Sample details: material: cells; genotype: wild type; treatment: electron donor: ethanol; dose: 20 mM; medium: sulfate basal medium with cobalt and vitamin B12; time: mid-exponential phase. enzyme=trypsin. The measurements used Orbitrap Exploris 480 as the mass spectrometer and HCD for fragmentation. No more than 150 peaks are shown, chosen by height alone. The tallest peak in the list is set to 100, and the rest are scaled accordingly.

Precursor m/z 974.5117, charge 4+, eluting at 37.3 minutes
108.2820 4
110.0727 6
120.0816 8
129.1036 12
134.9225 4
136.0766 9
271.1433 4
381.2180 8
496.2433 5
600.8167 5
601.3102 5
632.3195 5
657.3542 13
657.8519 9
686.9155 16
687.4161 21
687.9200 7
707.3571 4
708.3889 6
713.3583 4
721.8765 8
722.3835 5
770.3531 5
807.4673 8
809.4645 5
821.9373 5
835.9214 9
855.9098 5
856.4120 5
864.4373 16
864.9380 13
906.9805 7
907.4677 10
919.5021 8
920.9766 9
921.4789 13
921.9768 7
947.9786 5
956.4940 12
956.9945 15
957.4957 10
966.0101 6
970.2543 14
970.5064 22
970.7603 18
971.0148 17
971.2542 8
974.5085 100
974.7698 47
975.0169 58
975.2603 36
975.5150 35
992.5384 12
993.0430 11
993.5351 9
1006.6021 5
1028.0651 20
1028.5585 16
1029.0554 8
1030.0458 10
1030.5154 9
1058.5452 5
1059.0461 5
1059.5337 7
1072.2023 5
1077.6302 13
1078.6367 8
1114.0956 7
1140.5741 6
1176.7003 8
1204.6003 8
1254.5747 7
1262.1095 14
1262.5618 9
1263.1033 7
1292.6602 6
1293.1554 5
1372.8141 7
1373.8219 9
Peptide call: NGVHDALKDHLIENNGIAFGYEDPVVAAKVLVDYAK - 0.99
Modified residues: none | Chemical formula: C176H272N46O54 | Calculated monoisotopic mass: 3893.9952 Da | Precursor error: +5.8 ppm | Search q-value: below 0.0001 | Neutral mass: 3894.018 Da | Residues the ladder does not order: N1-V3, H4-L7, K8-L11, Y21-E22, P24-V25, A28-K29, L31-V32, Y34-K36
Peak assignments: 110.0727 immonium H; 120.0816 immonium F; 129.1036 y1-H2O; 136.0766 immonium Y; 271.1433 b3; 381.2180 y3; 496.2433 y4; 600.8167 b11^2+; 657.3542 b12^2+; 657.8519 b12^2+ 13C; 686.9155 y13^2+; 687.4161 y13^2+ 13C; 687.9200 y13^2+ 13C2; 707.3571 b7; 708.3889 y6; 713.3583 b13-NH3^2+; 721.8765 b13^2+; 722.3835 b13^2+ 13C; 807.4673 y7; 835.9214 b15^2+; 855.9098 b16-NH3^2+; 856.4120 b16-NH3^2+ 13C; 864.4373 b16^2+; 864.9380 b16^2+ 13C; 906.9805 y33^4+; 920.9766 b17^2+; 921.4789 b17^2+ 13C; 921.9768 b17^2+ 13C2; 947.9786 b18-NH3^2+; 956.4940 b18^2+; 956.9945 b18^2+ 13C; 957.4957 b18^2+ 13C2; 970.2543 prec-NH3^4+; 970.5064 prec-NH3^4+ 13C; 970.7603 prec-NH3^4+ 13C2; 971.0148 prec-NH3^4+ 13C3; 974.5085 prec^4+; 992.5384 y18^2+; 993.0430 y18^2+ 13C; 1006.6021 y9; 1028.0651 y19^2+; 1028.5585 y19^2+ 13C; 1029.0554 y19^2+ 13C2; 1030.0458 b19^2+; 1058.5452 b20^2+; 1059.0461 b20^2+ 13C; 1077.6302 y10; 1078.6367 y10 13C; 1176.7003 y11; 1204.6003 b22^2+; 1262.1095 b23^2+; 1372.8141 y13; 1373.8219 y13 13C